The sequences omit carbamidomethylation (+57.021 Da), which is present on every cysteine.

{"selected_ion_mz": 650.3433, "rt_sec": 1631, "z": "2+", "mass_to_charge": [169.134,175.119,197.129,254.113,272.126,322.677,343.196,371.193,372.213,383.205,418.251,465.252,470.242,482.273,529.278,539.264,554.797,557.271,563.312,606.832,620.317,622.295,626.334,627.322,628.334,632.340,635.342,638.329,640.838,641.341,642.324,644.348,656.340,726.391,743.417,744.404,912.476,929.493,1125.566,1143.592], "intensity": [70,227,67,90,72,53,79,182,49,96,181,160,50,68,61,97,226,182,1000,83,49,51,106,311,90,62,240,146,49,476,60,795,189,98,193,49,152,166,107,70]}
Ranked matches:
- SSPVWVPESRR, 0.99
Modified residues: none; Chemical formula: C57H90N18O17; Mass error: -0.8 ppm; Matched intensity: 89%; Bond coverage: 8 of 10
Labelled peaks:
* 563.312 = y(9)(2+)
* 644.348 = y(5)
* 641.341 = parent-H2O(2+)
* 627.322 = y(5)-NH3
* 175.119 = y(1)
* 554.797 = y(9)-NH3(2+)
* 743.417 = y(6)
* 656.340 = b(6)
* 557.271 = b(5)
* 371.193 = b(4)
* 418.251 = y(3)
* 929.493 = y(7)
* 465.252 = y(7)(2+)
* 912.476 = y(7)-NH3
* 638.329 = b(6)-H2O
* 1125.566 = b(10)
* 626.334 = y(5)-H2O
* 726.391 = y(6)-NH3
* 539.264 = b(5)-H2O
* 383.205 = int PVW
* 254.113 = b(3)-H2O
* 606.832 = y(10)(2+)
* 343.196 = a(4)
* 272.126 = b(3)
* 169.134 = int PV-CO
* 482.273 = int PVWV
* 197.129 = int PV
* 529.278 = y(4)-H2O
* 322.677 = y(5)(2+)
* 470.242 = int SPVW
* 372.213 = y(6)(2+)

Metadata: Recorded for this sample: run type: standard. For these spectra the fragmentation method was HCD. Material: synthetic peptides.